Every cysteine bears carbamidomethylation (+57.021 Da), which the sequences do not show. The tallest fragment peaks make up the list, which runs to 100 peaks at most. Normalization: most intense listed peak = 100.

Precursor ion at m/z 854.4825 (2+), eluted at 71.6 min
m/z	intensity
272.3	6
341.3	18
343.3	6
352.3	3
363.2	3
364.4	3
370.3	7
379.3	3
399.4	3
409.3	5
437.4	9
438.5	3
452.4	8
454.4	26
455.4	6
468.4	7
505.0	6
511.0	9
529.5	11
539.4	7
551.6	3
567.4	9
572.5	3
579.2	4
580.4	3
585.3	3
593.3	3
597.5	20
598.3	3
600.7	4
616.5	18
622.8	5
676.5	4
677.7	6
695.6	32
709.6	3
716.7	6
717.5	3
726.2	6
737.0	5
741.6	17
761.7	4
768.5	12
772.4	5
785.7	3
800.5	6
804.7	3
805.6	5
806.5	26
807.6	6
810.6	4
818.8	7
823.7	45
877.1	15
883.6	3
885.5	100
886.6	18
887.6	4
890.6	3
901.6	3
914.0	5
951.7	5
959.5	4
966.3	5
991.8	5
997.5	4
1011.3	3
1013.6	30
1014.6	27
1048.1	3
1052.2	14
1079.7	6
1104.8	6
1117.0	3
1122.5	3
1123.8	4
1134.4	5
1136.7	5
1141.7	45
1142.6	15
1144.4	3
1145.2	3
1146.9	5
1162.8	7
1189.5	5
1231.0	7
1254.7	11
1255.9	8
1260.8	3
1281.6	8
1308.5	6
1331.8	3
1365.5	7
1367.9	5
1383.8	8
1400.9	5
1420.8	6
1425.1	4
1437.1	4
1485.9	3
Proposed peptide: LINLLQQPATSWAPR
Confidence in the match: 99%
Modifications: none | Elemental formula: C78H126N22O21 | Calculated mass: 1706.9468 Da | Precursor error: +2.1 ppm | Intensity explained: 55% | Bonds covered: 11 of 14 | Neutral mass: 1706.950 Da | Residues the ladder does not order: P8-A9, P14-R15
Peak annotations:
- y2, 272.3
- b3, 341.3
- y3, 343.3
- b4-NH3, 437.4
- b4-NH3 iso1, 438.5
- b4, 454.4
- b4 iso1, 455.4
- y4, 529.5
- b5, 567.4
- y5, 616.5
- b6, 695.6
- y13²⁺, 741.6
- b7-H2O, 805.6
- b7-NH3, 806.5
- b7-NH3 iso1, 807.6
- b7, 823.7
- y8, 885.5
- y8 iso1, 886.6
- b9, 991.8
- y9, 1013.6
- y10, 1141.7
- y10 iso1, 1142.6
- b11-NH3, 1162.8
- y11, 1254.7
- y11 iso1, 1255.9
- y12, 1367.9

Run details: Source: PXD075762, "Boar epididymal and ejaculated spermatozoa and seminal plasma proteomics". The sample under study is from Sus scrofa domesticus. The sample: strain: Pietrain; material: epididymal spermatozoa; health: mature fertile; fraction: gel band 18; extract: SDS extraction, SDS-PAGE in-gel tryptic digest. Digestion was done with trypsin. Instrument: LTQ Orbitrap Velos (fragmentation by CID). Low-resolution MS/MS; allow 0.5 m/z on fragment masses.